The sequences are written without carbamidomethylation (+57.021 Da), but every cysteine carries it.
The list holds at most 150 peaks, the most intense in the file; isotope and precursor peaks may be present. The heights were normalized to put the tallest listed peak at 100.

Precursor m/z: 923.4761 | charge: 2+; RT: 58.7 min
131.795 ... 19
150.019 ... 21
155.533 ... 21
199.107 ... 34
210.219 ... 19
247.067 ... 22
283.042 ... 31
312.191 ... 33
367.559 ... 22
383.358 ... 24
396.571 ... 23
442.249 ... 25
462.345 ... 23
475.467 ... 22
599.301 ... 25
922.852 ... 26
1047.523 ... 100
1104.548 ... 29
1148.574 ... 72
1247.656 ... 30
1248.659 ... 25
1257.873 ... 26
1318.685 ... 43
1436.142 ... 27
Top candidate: TPISEAVTPTQDVASTTK (0.90)
Modified residues: none; Chemical formula: C78H132N20O31; Theoretical neutral mass: 1844.9367 Da; Mass error: +0.5 ppm; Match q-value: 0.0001; Stretches of unproven order: T1-P2, S4-E5, P9-K18
Fragment annotation:
b2: 199.107
b3: 312.191
b6: 599.301
y10: 1047.523
y11: 1148.574
y12: 1247.656
y12 isotope: 1248.659
y13: 1318.685

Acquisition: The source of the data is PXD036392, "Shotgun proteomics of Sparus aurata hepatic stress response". Species of origin: Sparus aurata. Experimental condition: material: liver; trial: overcrowding; time: 54 days. Proteolysis was carried out with trypsin. The spectra were recorded on Q Exactive.